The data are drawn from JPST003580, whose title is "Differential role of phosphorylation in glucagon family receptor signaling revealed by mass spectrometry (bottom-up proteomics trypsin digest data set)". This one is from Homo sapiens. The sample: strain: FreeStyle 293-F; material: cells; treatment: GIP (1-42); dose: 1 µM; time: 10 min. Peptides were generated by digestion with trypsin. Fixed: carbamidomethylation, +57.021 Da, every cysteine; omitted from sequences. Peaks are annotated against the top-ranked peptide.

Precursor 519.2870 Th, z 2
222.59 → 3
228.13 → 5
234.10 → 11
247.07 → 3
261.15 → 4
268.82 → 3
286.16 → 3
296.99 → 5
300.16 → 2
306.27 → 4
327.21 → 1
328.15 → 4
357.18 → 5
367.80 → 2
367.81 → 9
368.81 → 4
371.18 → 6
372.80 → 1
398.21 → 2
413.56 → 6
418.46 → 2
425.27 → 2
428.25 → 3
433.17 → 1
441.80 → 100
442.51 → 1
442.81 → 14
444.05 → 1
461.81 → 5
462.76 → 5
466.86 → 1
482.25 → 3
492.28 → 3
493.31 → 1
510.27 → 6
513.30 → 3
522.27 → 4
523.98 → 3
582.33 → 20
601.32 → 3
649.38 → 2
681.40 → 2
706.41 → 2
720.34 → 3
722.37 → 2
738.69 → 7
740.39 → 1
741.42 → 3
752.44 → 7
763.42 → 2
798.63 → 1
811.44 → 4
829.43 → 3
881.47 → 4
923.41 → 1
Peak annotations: 261.15 = y(3) +GGK, 398.21 = y(4) +H, 582.33 = y(6) +AI, 681.40 = y(7) +V, 752.44 = y(8) +A, 881.47 = y(9) +E, 357.18 = b(4), 510.27 = p-H2O^2
Ranked matches:
#1 GVEAVAIHGGK (prob. 90%)
Mods: none; Precursor mass error: -6.8 ppm; Cleavages seen: 6 of 10; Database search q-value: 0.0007; Measured neutral mass: 1036.559 Da; Order not fixed by the main ion series: G1-V2, A6-I7, G9-K11